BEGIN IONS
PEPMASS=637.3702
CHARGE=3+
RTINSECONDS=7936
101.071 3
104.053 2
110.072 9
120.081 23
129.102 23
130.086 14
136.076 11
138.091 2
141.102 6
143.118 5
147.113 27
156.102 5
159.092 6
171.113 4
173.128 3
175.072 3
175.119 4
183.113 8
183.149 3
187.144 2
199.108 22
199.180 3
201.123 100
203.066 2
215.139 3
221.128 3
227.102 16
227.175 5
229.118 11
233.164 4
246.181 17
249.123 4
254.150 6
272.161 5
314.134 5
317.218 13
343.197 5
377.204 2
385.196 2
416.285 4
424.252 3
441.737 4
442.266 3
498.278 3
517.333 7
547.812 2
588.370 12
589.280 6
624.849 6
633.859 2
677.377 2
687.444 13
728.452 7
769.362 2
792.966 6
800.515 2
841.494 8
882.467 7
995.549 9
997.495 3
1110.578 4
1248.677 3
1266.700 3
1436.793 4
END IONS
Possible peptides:
- DLPESALRDLIVATVAVK	0.99
Modified residues: none | Elemental formula: C85H148N22O27 | Mass error: +0.2 ppm | Share of listed intensity explained: 69% | Backbone bonds with an ion: 13 of 17 | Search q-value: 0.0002 | Protein's organism: Mus musculus | Precursor neutral mass: 1909.089 Da | Order not shown by the fragments: D1-L2, S5-R8
Assigned peaks:
m/z 147.113: y1
m/z 246.181: y2
m/z 317.218: y3
m/z 416.285: y4
m/z 517.333: y5
m/z 588.370: y6
m/z 687.444: y7
m/z 728.452: y14++
m/z 792.966: y15++
m/z 841.494: y16++
m/z 229.118: b2
m/z 882.467: b8
m/z 441.737: b8++
m/z 997.495: b9
m/z 1110.578: b10
m/z 129.102: y1-H2O
m/z 130.086: y1-NH3
m/z 201.123: a2
m/z 143.118: int(VA-CO)
m/z 171.113: int(VA)
m/z 199.108: int(PE-CO)
m/z 199.180: int(LI-CO)
m/z 227.102: int(PE)
m/z 227.175: int(LI)
m/z 254.150: int(SAL-H2O)
m/z 272.161: int(SAL)
m/z 314.134: int(PES)
m/z 343.197: int(ATVA)

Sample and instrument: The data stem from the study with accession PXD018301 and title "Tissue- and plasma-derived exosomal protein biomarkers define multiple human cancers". Species listed for the study: Homo sapiens and Mus musculus. The study profiles the proteome of exosomes and exomeres from cancer cell lines, tissue explants, plasma and other bodily fluids to find pan-exosome markers and cancer-specific exosomal protein biomarkers. Conditions of this sample: strain: Pan02 (pancreatic cancer cell line); material: exosomes from cell culture supernatant; extract: sequential ultracentrifugation, tryptic digest. Proteolysis was carried out with trypsin. Method used for fragmentation: HCD.